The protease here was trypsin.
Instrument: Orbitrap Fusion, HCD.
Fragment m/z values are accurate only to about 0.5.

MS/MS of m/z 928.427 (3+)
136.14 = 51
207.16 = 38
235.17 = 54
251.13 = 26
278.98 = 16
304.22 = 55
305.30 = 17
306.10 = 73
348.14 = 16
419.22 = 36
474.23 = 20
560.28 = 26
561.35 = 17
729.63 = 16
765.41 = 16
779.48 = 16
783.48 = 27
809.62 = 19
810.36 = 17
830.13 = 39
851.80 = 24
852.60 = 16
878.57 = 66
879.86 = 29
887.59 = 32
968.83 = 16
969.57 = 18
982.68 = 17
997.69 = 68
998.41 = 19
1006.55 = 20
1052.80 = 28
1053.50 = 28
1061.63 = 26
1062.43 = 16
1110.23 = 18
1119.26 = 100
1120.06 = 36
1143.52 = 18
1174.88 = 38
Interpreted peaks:
304.22 → y2
419.22 → y3
561.35 → y5
765.41 → y7
878.57 → y8
1006.55 → y9
1143.52 → y10
779.48 → y14(2+)
830.13 → y15(2+)
887.59 → y16(2+)
968.83 → y17(2+)
997.69 → y18(2+)
1061.63 → y19(2+)
1119.26 → y20(2+)
235.17 → b2
306.10 → b3
1110.23 → y20-H2O(2+)
207.16 → a2
136.14 → immonium Y
Suggested sequence: AYALQDQGYDTVEAN[+0.9840]HQLGFAADER - 90%
PTMs: deamidation on N15
Elemental formula: C120H175N33O44
Calculated mass: 2782.2471 Da
Share of listed intensity explained: 62%
Bond coverage: 16 of 24
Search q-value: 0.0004
Stretches of unproven order: A1-Y2, L4-Q5, V12-N15, G19-F20, E24-R25